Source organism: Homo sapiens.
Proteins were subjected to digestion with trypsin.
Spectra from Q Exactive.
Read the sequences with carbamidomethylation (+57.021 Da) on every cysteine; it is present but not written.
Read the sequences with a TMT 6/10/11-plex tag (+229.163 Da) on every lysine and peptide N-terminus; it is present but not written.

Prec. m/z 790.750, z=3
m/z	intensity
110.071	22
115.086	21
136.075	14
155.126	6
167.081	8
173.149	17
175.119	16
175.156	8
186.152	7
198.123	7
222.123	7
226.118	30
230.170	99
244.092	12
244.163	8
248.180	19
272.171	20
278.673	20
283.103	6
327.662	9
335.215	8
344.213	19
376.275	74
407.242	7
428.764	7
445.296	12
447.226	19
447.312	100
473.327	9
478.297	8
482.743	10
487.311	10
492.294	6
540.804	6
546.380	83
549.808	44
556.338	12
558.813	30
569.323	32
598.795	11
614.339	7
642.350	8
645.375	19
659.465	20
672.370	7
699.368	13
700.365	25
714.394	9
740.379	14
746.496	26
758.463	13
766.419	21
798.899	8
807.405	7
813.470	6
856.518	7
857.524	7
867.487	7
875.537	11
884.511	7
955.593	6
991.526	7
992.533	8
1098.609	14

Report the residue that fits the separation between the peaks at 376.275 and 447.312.
Observed 71.037, residue mass 71.037, matched to alanine (A).

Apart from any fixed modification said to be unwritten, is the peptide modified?
Yes, list phosphorylation on S3.

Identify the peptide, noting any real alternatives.
TRS[Phospho]IGSAVDQGNESIVAK
Estimated probability: 90%
Other contenders: T[Phospho]RSIGSAVDQGNESIVAK (5%)
Same sequence; the site is what is uncertain.

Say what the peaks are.
376.28 (y1 +K), 447.31 (y2 +A), 546.38 (y3 +V), 659.47 (y4 +I), 746.50 (y5 +S), 875.54 (y6 +E), 244.16 (b2(2+) +TR), 327.66 (b3(2+) +S[Phospho]), 598.80 (b9(2+)), 857.52 (y6-H2O), 556.34 (b3-H3PO4), 278.67 (b3-H3PO4(2+)), 335.22 (b4-H3PO4(2+)), 813.47 (b6-H3PO4), 407.24 (b6-H3PO4(2+)), 447.23 (b6-H2O(2+)), 884.51 (b7-H3PO4), 482.74 (b7-H2O(2+)), 492.29 (b8-H3PO4(2+)), 1098.61 (b9-H3PO4), 549.81 (b9-H3PO4(2+)), 642.35 (b11-H3PO4(2+)), 699.37 (b12-H3PO4(2+)), 244.09 (int(DQ)), 230.17 (whole tag)

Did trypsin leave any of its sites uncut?
The number of missed sites is 1: after R2.

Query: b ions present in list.
b2, b3 and b9.